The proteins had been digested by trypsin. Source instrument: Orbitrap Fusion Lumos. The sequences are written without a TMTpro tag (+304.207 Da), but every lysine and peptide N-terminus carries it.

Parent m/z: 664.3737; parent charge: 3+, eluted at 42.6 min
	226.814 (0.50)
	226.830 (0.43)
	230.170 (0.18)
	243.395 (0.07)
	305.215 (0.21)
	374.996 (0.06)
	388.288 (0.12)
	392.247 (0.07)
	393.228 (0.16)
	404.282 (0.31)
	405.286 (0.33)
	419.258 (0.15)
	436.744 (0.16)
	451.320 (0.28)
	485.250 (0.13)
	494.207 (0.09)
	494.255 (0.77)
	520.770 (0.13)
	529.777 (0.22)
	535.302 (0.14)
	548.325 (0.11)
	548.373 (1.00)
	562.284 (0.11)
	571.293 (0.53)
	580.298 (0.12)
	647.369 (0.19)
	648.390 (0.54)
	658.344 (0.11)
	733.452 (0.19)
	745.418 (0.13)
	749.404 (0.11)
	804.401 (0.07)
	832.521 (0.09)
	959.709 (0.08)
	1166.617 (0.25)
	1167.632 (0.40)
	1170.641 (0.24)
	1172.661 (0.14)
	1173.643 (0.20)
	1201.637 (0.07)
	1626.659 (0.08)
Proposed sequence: Q[+0.9840]TLHSDATVGQPK 95%
Formula: C74[13C]14H145N19[15N]4O28
Intensity explained: 52%
Neutral mass: 1990.099 Da
Order not shown by the fragments: Q1-T2
Fragment assignments: {"cleaved tag": 305.215, "b4++": 393.228, "b5++": 436.744, "y1": 451.320, "b6-H2O++": 485.250, "b6++": 494.255, "b7-H2O++": 520.770, "b7++": 529.777, "b2": 535.302, "y2": 548.373, "b8-H2O++": 571.293, "b8++": 580.298, "b3": 648.390, "b10++": 658.344, "y4": 733.452, "y5": 832.521}